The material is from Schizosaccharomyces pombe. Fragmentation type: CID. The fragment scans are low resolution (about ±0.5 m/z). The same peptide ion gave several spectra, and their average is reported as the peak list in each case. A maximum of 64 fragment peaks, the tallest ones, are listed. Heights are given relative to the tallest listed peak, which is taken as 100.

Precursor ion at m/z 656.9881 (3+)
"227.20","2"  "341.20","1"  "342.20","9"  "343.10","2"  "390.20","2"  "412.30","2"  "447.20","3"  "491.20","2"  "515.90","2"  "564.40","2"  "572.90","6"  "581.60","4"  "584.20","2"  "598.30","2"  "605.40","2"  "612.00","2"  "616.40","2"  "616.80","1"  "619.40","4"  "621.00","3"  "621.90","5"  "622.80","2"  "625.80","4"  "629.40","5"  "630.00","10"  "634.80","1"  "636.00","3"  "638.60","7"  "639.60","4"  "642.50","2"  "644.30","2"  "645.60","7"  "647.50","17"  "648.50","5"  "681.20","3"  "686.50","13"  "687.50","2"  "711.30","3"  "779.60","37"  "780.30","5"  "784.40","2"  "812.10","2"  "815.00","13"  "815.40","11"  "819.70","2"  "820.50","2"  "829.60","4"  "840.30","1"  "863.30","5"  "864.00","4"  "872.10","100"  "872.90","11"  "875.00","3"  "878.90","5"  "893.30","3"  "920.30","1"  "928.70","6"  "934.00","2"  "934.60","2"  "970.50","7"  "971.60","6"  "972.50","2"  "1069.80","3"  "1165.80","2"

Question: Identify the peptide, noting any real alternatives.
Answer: {"ILNAWNLNHPDC[+57.0215]AFQR": "99%"}

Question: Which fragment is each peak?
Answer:
y14^2+ 872.10
y12^2+ 779.60
y13^2+ 815.00
y11^2+ 686.50
y9^2+ 572.90
y15^2+ 928.70
y10^2+ 629.40
y7^2+ 447.20
y7 893.30
y5 681.20
y8^2+ 515.90
b2 227.20

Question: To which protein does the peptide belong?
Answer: Nucleoporin nup44 (nup44, O42963), residues 163 to 178.

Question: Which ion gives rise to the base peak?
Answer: The ion observed at m/z 872.10 is y14^2+. It represents the last 14 residues (NAWNLNHPDCAFQR), charge 2+.